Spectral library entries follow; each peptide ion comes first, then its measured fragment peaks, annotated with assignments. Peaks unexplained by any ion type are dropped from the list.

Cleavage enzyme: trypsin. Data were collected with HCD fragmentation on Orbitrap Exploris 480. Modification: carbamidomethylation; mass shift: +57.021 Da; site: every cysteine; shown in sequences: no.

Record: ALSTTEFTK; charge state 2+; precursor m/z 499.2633
120.081 11 imm F
129.102 100 y1-H2O
130.086 27 y1-NH3
147.113 41 y1
157.134 96 a2
185.129 22 b2
248.161 10 y2
395.230 11 y3
419.175 5 internal-STTE
524.268 5 y4
625.318 13 y5
726.367 11 y6
795.383 7 y7-H2O
813.396 61 y7
926.486 5 y8
Assignment confidence: 0.99

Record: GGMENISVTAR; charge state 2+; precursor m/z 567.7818
161.074 2 internal-GM-CO
173.091 2 internal-TA
175.119 11 y1
189.071 2 internal-GM
233.096 3 internal-ME-CO
244.093 7 internal-EN
246.091 10 b3
246.157 4 y2
261.091 7 internal-ME
330.180 5 y3-NH3
347.138 3 a4
347.204 14 y3
375.133 7 b4
446.272 13 y4
472.151 8 b5-NH3
489.175 3 b5
533.304 100 y5
602.255 3 b6
629.360 2 y6-NH3
646.388 32 y6
742.417 3 y7-H2O
743.404 6 y7-NH3
760.430 47 y7
871.464 8 y8-H2O
872.449 5 y8-NH3
889.474 27 y8
Assignment confidence: 0.99